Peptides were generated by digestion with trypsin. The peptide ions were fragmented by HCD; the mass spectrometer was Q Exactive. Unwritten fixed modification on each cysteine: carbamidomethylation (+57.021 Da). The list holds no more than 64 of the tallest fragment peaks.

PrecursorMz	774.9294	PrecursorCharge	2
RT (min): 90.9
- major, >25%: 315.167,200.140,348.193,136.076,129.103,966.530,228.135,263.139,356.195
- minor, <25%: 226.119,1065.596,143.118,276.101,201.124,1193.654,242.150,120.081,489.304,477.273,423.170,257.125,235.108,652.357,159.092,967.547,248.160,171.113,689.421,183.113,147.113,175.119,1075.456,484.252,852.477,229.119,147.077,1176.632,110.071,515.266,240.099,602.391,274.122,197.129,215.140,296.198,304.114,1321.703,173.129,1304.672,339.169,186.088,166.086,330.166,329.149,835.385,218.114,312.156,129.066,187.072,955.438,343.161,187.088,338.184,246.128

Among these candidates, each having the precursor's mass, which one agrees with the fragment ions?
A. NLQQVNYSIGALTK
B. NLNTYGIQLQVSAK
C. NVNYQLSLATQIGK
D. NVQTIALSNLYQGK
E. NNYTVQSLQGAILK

A, NLQQVNYSIGALTK. Matched b and y ions by option: 13 for A, 3 for B, 1 for C, 1 for D and 1 for E.

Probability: 0.99
Labelled peaks: 200.140 a2, 136.076 imm Y, 129.103 y1-H2O, 966.530 y9, 228.135 b2, 356.195 b3, 1065.596 y10, 1193.654 y11, 242.150 internal-IGA, 489.304 y5, 652.357 y12-H2O(2+), 248.160 y2, 689.421 y7, 147.113 y1, 484.252 b4, 852.477 y8, 1176.632 y11-NH3, 602.391 y6, 1321.703 y12, 339.169 b3-NH3, 338.184 b3-H2O